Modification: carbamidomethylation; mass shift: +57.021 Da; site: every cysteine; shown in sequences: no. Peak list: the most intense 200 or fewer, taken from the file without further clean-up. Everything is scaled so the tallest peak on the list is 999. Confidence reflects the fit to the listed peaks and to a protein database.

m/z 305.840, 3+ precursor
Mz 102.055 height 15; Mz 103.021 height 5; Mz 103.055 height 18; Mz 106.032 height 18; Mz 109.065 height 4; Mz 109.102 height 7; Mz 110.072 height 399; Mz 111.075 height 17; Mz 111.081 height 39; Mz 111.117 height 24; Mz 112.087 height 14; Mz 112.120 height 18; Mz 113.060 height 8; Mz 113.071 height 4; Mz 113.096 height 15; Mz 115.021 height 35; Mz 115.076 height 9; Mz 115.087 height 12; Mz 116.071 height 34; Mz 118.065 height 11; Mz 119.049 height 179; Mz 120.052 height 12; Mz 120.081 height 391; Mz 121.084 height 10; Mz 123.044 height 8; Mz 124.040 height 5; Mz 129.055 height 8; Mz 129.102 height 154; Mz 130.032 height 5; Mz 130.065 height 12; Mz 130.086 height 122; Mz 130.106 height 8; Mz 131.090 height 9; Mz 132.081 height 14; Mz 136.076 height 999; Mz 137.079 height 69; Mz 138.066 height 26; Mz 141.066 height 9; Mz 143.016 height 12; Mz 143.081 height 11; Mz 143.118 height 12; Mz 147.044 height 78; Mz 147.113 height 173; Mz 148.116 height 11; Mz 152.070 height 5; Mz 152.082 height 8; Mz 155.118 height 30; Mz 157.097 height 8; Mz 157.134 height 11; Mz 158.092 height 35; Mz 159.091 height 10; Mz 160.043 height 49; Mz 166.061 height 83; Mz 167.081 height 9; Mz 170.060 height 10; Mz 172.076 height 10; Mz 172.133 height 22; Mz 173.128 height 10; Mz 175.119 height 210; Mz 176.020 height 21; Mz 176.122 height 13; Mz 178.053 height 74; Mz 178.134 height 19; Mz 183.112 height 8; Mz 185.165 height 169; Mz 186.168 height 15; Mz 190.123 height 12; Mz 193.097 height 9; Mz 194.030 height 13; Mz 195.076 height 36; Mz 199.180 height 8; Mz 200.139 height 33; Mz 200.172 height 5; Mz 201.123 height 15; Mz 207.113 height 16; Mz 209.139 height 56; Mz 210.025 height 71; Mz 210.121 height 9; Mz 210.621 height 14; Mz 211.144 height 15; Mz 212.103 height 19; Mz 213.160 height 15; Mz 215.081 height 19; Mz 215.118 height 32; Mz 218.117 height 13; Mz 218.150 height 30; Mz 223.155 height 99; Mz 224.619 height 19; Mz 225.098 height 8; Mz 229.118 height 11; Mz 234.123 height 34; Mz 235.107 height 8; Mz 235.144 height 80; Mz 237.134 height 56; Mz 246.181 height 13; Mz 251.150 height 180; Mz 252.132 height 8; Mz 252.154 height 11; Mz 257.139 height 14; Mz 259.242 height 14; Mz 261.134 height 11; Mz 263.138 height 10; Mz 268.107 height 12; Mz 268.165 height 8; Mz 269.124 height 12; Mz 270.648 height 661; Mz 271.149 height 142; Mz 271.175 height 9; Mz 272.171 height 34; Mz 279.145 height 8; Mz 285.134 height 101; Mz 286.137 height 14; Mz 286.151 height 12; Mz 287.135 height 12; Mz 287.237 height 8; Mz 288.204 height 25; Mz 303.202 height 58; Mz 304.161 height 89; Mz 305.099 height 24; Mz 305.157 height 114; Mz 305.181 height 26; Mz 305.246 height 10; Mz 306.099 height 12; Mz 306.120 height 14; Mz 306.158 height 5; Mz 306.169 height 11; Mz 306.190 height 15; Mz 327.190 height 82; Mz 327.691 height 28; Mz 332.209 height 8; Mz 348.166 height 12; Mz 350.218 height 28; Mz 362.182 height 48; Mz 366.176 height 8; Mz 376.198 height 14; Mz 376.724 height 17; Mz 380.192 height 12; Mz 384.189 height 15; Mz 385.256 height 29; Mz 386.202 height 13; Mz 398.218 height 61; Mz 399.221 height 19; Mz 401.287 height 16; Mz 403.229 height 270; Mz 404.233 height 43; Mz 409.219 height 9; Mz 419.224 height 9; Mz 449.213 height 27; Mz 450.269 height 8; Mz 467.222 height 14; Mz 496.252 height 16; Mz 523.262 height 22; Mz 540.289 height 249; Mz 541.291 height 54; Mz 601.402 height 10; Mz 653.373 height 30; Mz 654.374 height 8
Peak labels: [(175.119, "y1"), (304.161, "y2"), (403.229, "y3"), (540.289, "y4"), (270.648, "y4(2+)"), (653.373, "y5"), (327.190, "y5(2+)"), (376.724, "y6(2+)"), (263.138, "b2"), (158.092, "y1-NH3"), (286.151, "y2-H2O"), (287.135, "y2-NH3"), (386.202, "y3-NH3"), (523.262, "y4-NH3"), (235.144, "a2"), (185.165, "int. VI-CO"), (201.123, "int. VE-CO"), (209.139, "int. HV-CO"), (213.160, "int. VI"), (223.155, "int. IH-CO"), (229.118, "int. VE"), (237.134, "int. HV"), (251.150, "int. IH"), (348.166, "int. HVE-H2O"), (350.218, "int. VIH"), (366.176, "int. HVE"), (102.055, "Imm-E"), (110.072, "Imm-H"), (112.087, "Imm-R-NH3"), (136.076, "Imm-Y"), (111.075, "Imm-H 13C"), (137.079, "Imm-Y 13C"), (176.122, "y1 13C"), (186.168, "int. VI-CO 13C"), (252.154, "int. IH 13C"), (271.149, "y4(2+) 13C"), (327.691, "y5(2+) 13C"), (404.233, "y3 13C"), (541.291, "y4 13C"), (654.374, "y5 13C")]
Leading candidate: YVIHVER
Certainty: confident, 99%
Modified residues: none; Formula: C42H66N12O11; Calculated monoisotopic mass: 914.4974 Da; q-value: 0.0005; Order not fixed by the main ion series: none

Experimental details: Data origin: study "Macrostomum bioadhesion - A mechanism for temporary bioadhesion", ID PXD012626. The sample was taken from Macrostomum lignano. Recorded for this sample: strain: DV1; material: adhesive footprints. The proteins were cleaved with trypsin. Acquired on Q Exactive with HCD.